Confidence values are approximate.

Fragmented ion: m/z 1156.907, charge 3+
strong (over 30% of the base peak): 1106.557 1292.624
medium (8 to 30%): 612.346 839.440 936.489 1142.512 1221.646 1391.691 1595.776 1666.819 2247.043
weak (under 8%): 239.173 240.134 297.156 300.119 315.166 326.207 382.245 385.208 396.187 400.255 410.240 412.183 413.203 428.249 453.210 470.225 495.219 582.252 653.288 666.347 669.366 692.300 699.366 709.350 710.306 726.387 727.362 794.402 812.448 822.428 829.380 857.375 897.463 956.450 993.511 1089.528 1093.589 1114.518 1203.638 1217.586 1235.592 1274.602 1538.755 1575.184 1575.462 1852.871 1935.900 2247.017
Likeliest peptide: GLSGLP(+15.99)GEIGPVGAP(+15.99)GPQGEAGFVGEP(+15.99)GPP(+15.99)GGP(+15.99)GPIGR
Posterior probability: 0.65
Runners-up: none
Assigned peaks:
- 240.13: b3-H2O
- 297.16: b4-H2O
- 300.12: int(P(+15.99)GE)
- 315.17: b4
- 396.19: int(P(+15.99)GPQ)
- 400.26: a5
- 410.24: b5-H2O
- 412.18: int(PQGE)
- 413.20: int(LP(+15.99)GE)
- 428.25: b5
- 453.21: int(P(+15.99)GPQG)
- 470.23: int(P(+15.99)GEIG)
- 495.22: int(P(+15.99)GPP(+15.99)GG)
- 582.25: int(P(+15.99)GPQGE)
- 612.35: y6
- 669.37: y7
- 699.37: a8
- 709.35: b8-H2O
- 726.39: y8
- 727.36: b8
- 822.43: b9-H2O
- 839.44: y9
- 897.46: b10
- 936.49: y10
- 993.51: y11
- 1089.53: y12-NH3
- 1093.59: b12
- 1106.56: y12
- 1203.64: b14-H2O
- 1217.59: y13-H2O
- 1221.65: b14
- 1235.59: y13
- 1274.60: y14-H2O
- 1292.62: y14
- 1538.76: y16
- 1595.78: y17
- 1666.82: y18
- 1852.87: y20

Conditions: Organism: Schistosoma mansoni. Sample conditions: material: esophageal fragment; time: adult, 45 days after mouse infection. Proteolysis was carried out with trypsin.